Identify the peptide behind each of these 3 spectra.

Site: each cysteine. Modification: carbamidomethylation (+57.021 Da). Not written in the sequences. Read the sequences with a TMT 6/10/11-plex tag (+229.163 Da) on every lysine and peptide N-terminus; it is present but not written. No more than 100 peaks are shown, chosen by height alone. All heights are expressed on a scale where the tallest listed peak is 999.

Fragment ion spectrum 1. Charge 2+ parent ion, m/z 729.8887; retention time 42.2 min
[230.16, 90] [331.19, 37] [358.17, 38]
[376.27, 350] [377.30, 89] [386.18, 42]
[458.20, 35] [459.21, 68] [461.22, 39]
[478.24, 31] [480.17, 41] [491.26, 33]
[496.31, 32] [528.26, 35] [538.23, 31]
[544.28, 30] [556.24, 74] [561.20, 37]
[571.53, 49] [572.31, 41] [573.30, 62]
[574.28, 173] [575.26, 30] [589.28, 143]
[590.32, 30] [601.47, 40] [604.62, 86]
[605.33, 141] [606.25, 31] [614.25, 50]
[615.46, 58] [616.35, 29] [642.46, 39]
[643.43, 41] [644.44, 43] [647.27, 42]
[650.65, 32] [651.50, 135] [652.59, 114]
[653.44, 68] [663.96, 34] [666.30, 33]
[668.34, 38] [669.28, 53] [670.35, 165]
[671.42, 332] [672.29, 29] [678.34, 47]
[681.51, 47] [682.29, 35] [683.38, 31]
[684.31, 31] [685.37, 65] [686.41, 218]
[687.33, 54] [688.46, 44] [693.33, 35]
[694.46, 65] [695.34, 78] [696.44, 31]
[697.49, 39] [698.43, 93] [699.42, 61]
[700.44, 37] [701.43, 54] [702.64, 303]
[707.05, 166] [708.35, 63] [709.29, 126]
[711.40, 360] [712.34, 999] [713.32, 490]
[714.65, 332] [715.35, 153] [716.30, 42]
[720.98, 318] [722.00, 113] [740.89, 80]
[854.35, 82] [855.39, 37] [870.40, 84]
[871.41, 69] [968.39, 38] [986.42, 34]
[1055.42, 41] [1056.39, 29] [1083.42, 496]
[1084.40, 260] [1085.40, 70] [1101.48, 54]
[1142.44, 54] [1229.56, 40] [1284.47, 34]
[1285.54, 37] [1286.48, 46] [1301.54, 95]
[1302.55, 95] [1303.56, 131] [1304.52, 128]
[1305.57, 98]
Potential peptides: {"SSGQHQNDK": "very high"}
Elemental formula: C54[13C]8H101N17[15N]2O21; Taxon: Homo sapiens; Stretches of unproven order: S2-G3, H5-Q6
Ion assignments:
ion	m/z
y1 or a2	376.27
b2-H2O	386.18
b3	461.22
y2	491.26
b4	589.28
b4 isotope	590.32
y3	605.33
y3 isotope	606.25
a5	698.43
b5-H2O	708.35
b5-NH3	709.29
y4-H2O	715.35
prec-H2O(2+)	720.98
b6	854.35
b6 isotope	855.39
y5	870.40
b7	968.39
b8	1083.42
b8 isotope	1084.40
y8	1142.44

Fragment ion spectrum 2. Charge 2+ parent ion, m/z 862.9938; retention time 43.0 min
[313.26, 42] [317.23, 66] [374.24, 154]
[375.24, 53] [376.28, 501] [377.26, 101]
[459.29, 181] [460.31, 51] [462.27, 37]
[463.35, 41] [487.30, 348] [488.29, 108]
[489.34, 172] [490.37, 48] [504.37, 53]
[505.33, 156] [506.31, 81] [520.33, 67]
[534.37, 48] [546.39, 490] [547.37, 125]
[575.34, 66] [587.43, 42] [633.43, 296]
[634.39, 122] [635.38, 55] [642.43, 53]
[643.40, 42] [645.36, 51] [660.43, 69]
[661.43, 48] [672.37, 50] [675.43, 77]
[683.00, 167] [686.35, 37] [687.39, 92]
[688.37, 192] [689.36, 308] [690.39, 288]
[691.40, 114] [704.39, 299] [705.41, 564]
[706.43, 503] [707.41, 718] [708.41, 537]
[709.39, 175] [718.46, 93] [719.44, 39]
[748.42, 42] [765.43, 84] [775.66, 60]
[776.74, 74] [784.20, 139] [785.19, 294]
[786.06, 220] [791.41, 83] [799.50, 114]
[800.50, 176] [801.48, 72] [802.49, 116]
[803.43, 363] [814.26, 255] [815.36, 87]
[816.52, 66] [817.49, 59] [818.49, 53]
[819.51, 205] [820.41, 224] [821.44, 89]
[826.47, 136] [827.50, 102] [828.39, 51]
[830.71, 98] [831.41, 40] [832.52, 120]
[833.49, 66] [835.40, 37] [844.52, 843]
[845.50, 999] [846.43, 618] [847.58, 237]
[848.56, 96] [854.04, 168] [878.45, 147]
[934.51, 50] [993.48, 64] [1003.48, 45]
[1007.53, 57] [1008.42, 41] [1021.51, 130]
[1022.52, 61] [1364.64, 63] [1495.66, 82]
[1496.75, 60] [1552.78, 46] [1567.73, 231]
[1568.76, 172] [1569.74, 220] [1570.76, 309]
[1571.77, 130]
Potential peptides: {"MKESSPSGSK": "high"}
Elemental formula: C65[13C]12H132N15[15N]3O23S; Taxon: Homo sapiens; Stretches of unproven order: P6-S7
Ion assignments:
ion	m/z
y1	376.28
y1 isotope	377.26
y2	463.35
y8(2+)	504.37
y3	520.33
y9(2+)	683.00
y5-H2O	686.35
y5-NH3	687.39
y5	704.39
b2	718.46
b2 isotope	719.44
y6	791.41
a3	819.51
prec-H2O(2+)	854.04
y7	878.45
b4	934.51
b5-H2O	1003.48
y8	1007.53
y8 isotope	1008.42
b5	1021.51
b5 isotope	1022.52
y9	1364.64

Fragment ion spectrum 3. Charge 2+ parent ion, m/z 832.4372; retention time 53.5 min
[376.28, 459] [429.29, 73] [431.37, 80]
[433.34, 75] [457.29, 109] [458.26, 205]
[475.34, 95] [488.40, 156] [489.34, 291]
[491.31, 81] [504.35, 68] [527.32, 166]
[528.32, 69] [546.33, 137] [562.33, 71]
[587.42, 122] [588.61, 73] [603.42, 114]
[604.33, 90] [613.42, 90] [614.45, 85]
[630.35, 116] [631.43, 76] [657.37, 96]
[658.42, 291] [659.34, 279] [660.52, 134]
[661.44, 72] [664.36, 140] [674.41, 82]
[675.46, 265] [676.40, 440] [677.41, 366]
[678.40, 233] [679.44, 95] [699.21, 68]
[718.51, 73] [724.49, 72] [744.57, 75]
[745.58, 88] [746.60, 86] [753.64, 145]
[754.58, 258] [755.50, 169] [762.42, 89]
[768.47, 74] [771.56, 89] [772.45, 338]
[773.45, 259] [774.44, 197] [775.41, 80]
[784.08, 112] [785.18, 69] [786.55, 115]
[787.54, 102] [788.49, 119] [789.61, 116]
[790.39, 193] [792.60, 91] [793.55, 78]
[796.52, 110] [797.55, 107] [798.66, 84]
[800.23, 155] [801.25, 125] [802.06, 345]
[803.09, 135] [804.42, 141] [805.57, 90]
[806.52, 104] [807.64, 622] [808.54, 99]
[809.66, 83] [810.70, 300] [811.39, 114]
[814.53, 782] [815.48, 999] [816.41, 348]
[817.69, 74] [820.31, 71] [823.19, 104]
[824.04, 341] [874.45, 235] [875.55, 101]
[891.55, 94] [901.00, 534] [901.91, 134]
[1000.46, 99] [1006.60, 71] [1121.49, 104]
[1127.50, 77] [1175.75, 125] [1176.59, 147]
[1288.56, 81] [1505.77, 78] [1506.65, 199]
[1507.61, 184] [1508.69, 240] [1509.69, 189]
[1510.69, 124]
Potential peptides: {"AQNSCPICQK": "high"}
Elemental formula: C63[13C]8H120N18[15N]2O21S2; Stretches of unproven order: A1-Q2, P6-I7
Ion assignments:
ion	m/z
y1	376.28
b2	429.29
y2	504.35
b4-NH3	613.42
b4	630.35
y3	664.36
b5-H2O	772.45
b5	790.39
y5	874.45
y5 isotope	875.55
b7	1000.46
y7	1121.49
b9	1288.56

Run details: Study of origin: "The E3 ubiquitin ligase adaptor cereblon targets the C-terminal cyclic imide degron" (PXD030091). The study's record names Homo sapiens and Bos taurus. Sample conditions: strain: HEK293T; material: cells. Protein cleavage by trypsin. Acquired on Orbitrap Fusion Lumos with CID. Fragment m/z values are accurate only to about 0.5.